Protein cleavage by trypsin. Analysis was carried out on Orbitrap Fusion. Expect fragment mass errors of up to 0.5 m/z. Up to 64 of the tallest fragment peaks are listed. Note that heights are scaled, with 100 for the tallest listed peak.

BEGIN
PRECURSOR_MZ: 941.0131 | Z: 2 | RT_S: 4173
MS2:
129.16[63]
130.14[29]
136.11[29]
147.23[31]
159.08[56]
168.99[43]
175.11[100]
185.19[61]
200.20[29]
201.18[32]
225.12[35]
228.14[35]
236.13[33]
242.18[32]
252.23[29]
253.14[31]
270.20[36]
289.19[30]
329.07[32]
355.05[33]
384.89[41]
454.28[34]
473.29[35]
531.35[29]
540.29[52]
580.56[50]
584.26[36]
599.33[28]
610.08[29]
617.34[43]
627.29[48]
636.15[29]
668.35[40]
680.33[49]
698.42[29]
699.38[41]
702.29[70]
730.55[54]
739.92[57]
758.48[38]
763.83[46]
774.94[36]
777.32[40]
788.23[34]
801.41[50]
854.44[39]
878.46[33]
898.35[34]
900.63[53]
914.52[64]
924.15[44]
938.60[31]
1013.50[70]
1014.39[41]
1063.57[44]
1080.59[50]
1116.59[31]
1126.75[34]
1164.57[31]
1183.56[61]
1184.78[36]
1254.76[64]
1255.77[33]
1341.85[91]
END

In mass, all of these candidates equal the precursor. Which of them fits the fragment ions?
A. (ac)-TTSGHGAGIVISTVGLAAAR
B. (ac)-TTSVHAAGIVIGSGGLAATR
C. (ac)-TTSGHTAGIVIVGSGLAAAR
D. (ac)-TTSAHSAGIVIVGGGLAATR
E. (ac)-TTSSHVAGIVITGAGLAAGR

Choice D ((ac)-TTSAHSAGIVIVGGGLAATR). How many b and y ions match? 3 for A, 3 for B, 13 for C, 16 for D and 2 for E.

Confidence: confident, 99%
Peak annotations: 175.11 = y(1), 531.35 = y(5), 540.29 = b(5), 599.33 = a(6), 610.08 = b(13)-H2O++, 627.29 = b(6), 680.33 = b(7)-H2O, 698.42 = b(7), 702.29 = y(8), 739.92 = y(16)++, 801.41 = y(9), 914.52 = y(10), 1013.50 = y(11), 1014.39 = y(11) isotope, 1080.59 = b(11), 1126.75 = y(12), 1183.56 = y(13), 1254.76 = y(14), 1255.77 = y(14) isotope, 1341.85 = y(15)